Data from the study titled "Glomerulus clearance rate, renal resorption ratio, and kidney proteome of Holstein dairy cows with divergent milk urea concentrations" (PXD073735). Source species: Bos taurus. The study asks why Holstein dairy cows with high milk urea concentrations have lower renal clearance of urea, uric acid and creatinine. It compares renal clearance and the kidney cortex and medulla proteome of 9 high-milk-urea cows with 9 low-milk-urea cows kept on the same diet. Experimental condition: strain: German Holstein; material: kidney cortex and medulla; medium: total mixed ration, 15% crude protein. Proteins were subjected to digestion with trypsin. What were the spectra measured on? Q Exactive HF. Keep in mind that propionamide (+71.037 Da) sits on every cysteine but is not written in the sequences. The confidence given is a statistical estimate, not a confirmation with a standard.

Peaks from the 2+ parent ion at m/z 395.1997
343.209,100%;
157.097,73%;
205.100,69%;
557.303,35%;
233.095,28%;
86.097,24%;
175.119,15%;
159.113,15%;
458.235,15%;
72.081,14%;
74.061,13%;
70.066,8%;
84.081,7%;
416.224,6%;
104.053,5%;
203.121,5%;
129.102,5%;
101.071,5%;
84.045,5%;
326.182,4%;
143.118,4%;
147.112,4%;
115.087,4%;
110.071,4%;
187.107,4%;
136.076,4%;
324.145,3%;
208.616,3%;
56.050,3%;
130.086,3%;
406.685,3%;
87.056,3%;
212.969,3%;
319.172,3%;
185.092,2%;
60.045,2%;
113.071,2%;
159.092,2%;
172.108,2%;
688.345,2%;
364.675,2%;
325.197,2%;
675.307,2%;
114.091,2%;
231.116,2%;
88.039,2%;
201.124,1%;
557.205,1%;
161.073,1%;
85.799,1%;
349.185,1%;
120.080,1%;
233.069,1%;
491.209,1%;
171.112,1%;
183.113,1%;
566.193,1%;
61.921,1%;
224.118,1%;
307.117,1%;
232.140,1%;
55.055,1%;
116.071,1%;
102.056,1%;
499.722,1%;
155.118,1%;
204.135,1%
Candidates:
- TMVDPAR, probability 99%
Modifications: none | Formula: C32H56N10O11S | Calculated monoisotopic mass: 788.3851 Da | Matched intensity: 58% | Bond coverage: 5 of 6 | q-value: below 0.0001 | From protein: SURF1-like protein (SURF1, A0AAA9TQL6) | Protein positions: 145-151 | Precursor neutral mass: 788.385 Da
Annotated peaks: 70.066 -> immonium P, 72.081 -> immonium V, 74.061 -> a1, 88.039 -> immonium D, 104.053 -> immonium M, 175.119 -> y1, 203.121 -> internal MV-CO, 205.100 -> a2, 231.116 -> internal MV, 233.095 -> b2, 325.197 -> y3-H2O, 326.182 -> y3-NH3, 343.209 -> y3, 458.235 -> y4, 557.303 -> y5, 688.345 -> y6